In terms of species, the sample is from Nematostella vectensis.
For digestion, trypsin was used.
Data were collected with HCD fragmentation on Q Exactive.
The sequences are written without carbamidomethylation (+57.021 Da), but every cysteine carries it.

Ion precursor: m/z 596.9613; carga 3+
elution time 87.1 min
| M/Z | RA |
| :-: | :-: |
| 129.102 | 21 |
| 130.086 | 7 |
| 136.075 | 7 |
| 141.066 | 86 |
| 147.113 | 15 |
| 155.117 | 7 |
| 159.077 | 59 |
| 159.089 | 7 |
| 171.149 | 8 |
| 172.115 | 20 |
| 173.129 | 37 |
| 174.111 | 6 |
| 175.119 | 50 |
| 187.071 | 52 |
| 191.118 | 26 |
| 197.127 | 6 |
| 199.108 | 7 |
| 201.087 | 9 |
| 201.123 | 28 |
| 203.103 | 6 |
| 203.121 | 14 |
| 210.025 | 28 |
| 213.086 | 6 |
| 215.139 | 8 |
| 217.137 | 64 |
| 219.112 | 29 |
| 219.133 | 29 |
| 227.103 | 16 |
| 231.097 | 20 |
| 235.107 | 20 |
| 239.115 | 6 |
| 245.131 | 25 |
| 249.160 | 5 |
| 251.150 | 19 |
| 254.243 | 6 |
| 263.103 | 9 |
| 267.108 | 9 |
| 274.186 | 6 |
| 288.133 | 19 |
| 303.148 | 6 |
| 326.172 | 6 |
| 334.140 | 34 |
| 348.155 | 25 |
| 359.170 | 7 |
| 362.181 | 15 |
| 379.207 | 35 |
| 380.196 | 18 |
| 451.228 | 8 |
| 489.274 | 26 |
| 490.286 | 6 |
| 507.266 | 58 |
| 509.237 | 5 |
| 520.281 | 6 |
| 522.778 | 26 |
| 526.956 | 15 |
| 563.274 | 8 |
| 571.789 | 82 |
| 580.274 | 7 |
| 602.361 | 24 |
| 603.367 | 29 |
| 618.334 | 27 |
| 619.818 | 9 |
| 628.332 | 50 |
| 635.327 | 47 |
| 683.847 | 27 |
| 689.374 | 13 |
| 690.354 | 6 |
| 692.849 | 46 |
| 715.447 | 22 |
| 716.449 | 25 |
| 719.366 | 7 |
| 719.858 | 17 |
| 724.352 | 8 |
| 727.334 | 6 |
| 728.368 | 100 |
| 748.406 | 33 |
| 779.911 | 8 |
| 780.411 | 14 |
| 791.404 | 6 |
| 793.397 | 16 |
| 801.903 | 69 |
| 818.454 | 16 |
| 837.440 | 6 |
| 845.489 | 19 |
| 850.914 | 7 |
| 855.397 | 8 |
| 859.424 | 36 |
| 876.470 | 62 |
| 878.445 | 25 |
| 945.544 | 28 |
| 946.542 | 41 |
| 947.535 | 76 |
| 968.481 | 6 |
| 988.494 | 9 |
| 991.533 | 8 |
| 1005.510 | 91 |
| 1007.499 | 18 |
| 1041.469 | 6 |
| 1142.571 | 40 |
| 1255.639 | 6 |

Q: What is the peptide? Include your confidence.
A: ADFAELHEQLQQGFR, very strong

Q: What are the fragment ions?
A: 175.119 = y1, 379.207 = y3, 507.266 = y4, 635.327 = y5, 748.406 = y6, 876.470 = y7, 1005.510 = y8, 1142.571 = y9, 571.789 = y9^2, 1255.639 = y10, 628.332 = y10^2, 692.849 = y11^2, 728.368 = y12^2, 801.903 = y13^2, 859.424 = y14^2, 187.071 = b2, 334.140 = b3, 1041.469 = b9, 362.181 = y3-NH3, 988.494 = y8-NH3, 563.274 = y9-NH3^2, 619.818 = y10-NH3^2, 683.847 = y11-H2O^2, 719.366 = y12-H2O^2, 719.858 = y12-NH3^2, 793.397 = y13-NH3^2, 850.914 = y14-NH3^2, 159.077 = a2, 191.118 = internal-FA-CO, 201.087 = internal-AE, 219.112 = internal-FA, 235.107 = internal-DF-CO, 239.115 = internal-HE-CO, 251.150 = internal-LH, 263.103 = internal-DF, 267.108 = internal-HE, 348.155 = internal-FAE, 451.228 = internal-AELH, 509.237 = internal-ELHE

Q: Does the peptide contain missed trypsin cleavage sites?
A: Zero.

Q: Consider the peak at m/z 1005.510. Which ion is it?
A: m/z: 1005.510 | Ion: y8 | Description: the last 8 residues (EQLQQGFR), charge 1+

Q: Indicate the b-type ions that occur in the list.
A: b2, b3 and b9.